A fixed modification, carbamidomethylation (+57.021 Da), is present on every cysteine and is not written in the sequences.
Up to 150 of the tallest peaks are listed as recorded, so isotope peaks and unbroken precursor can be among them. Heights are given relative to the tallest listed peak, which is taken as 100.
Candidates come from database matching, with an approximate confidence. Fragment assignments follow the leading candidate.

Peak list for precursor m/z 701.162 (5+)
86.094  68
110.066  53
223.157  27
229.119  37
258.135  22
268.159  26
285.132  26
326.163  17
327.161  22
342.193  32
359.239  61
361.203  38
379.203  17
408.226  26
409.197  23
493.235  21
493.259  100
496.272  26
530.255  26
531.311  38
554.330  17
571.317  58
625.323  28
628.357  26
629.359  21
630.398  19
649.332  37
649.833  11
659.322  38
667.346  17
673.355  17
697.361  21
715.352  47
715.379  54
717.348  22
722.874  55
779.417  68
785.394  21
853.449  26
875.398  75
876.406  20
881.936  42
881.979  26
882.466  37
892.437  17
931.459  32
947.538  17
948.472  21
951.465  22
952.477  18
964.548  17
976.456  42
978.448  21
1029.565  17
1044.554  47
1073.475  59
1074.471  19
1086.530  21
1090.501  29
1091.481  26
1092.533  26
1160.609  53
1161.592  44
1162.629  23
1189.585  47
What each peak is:
mz,ion
359.24,y3 +IAR
571.32,y5 +PD
628.36,y6 +G
715.38,y7 +S
875.40,y8 +C
976.46,y9 +T
1090.50,y10 +N
1189.59,y11 +V
379.20,b3 +HIQ
493.26,b4 +N
948.47,b9
1160.61,b11 +LV
649.33,b12(2+) +H
722.87,b13(2+) +F
779.42,b14(2+) +L
229.12,y4-17(2+)
697.36,y7-18
1073.48,y10-17
361.20,b3-18
659.32,b6-18
223.16,a2
86.09,immonium L/I
629.36,y6 13C
649.83,b12(2+) 13C
876.41,y8 13C
1074.47,y10-17 13C
Proposed peptide: HIQNPSAAELVHFLFGPLDLIVNTCSGPDIAR 0.90
PTMs: only the fixed ones; Chemical formula: C157H245N43O46S; Intensity explained: 52%; Backbone bonds with an ion: 15 of 31; Species: Homo sapiens; Precursor neutral mass: 3500.774 Da

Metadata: The sample analysed here came from Homo sapiens. Proteolysis was carried out with trypsin. Recorded on TripleTOF 5600.